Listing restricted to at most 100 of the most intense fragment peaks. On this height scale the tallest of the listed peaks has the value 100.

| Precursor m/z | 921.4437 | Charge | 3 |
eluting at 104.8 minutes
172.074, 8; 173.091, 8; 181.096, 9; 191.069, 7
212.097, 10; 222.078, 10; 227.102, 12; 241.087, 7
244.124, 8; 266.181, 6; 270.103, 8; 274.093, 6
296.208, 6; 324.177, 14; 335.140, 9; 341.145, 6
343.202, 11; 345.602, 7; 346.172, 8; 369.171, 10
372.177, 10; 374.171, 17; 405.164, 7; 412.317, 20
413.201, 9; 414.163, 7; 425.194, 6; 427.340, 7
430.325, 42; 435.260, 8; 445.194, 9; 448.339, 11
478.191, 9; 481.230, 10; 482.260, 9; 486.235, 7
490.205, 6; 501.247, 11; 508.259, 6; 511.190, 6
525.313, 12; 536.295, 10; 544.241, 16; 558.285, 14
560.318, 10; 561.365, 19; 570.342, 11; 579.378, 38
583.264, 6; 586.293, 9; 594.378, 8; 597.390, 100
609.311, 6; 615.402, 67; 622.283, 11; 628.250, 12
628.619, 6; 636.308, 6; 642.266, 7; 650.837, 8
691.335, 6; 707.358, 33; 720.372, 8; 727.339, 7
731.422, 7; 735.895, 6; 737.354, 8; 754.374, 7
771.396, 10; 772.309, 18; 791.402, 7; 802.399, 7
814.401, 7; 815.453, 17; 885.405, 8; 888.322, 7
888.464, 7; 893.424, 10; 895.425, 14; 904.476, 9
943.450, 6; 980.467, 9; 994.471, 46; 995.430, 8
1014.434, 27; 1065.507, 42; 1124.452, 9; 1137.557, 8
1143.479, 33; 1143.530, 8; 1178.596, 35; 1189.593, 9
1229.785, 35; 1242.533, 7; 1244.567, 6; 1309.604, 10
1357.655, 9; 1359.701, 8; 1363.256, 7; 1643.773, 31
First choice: FPEDGPELEEVLTQLATADAQFWR (confidence 99%)
PTMs: none | Chemical formula: C125H184N30O41 | Calculated mass: 2761.3235 Da | Intensity explained: 23% | Observed mass: 2761.309 Da
Peak identities:
mz,ion
346.172,a3
372.177,ELE internal
374.171,b3
508.259,y3
707.358,y5
772.309,b7
885.405,b8
893.424,y7
994.471,y8
1014.434,b9
1065.507,y9
1137.557,y20++
1143.479,b10
1178.596,y10
1242.533,b11

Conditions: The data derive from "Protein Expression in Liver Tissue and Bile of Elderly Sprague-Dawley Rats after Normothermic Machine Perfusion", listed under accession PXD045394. Sample from Rattus norvegicus. Conditions of this sample: strain: Sprague-Dawley; material: liver tissue. The proteins were cleaved with trypsin. The instrument in this experiment was impact II.